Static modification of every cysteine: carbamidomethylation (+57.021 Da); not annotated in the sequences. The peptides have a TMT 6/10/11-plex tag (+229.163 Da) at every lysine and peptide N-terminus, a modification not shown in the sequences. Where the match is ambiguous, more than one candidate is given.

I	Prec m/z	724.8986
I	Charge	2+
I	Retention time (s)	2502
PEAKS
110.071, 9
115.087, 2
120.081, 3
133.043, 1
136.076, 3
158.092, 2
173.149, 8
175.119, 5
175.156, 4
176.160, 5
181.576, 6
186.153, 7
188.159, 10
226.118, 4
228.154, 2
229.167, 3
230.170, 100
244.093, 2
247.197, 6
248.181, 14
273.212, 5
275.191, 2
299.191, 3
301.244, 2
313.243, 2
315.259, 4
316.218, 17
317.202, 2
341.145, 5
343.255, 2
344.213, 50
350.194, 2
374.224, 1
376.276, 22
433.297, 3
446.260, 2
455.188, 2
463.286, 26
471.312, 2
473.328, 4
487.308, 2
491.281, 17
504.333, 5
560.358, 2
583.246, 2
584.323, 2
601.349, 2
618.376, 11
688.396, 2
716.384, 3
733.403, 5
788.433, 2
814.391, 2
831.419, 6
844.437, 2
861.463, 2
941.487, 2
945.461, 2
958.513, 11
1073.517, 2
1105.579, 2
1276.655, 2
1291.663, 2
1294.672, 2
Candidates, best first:
  NFPQDNQK 0.99
Error: +0.1 ppm | Share of listed intensity explained: 68% | Bond coverage: 7 of 7 | Observed mass: 1447.783 Da | Order taken from the database: none
Annotation: immonium F = 120.081, int(PQ) = 226.118, cleaved tag = 230.170, int(QD) = 244.093, a1 = 316.218, int(PQD) = 341.145, b1 = 344.213, y1 = 376.276, int(PQDN) = 455.188, a2 = 463.286, y2-17 = 487.308, b2 = 491.281, y2 = 504.333, int(PQDNQ) = 583.246, y3-17 = 601.349, y3 = 618.376, y4 = 733.403, b5-17 = 814.391, b5 = 831.419, y5-17 = 844.437, y5 = 861.463, y6-17 = 941.487, b6 = 945.461, y6 = 958.513, b7 = 1073.517, y7 = 1105.579

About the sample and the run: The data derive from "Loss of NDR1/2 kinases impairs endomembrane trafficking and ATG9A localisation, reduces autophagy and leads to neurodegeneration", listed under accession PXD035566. The sample comes from Mus musculus. The study asks how loss of the kinases NDR1 and NDR2 in neurons affects brain proteostasis, endocytosis and autophagy. Hippocampi from five neuron-specific Ndr1/2 double knockout mice and five control littermates at postnatal day 20 were TMT 10-plex labelled and analysed for total proteome and phosphoproteome. Only two runs are deposited: one high-pH fraction of the total proteome acquired with two fragmentation methods. Protease for the digest: trypsin. The instrument in this experiment was Orbitrap Eclipse; ions were fragmented by HCD.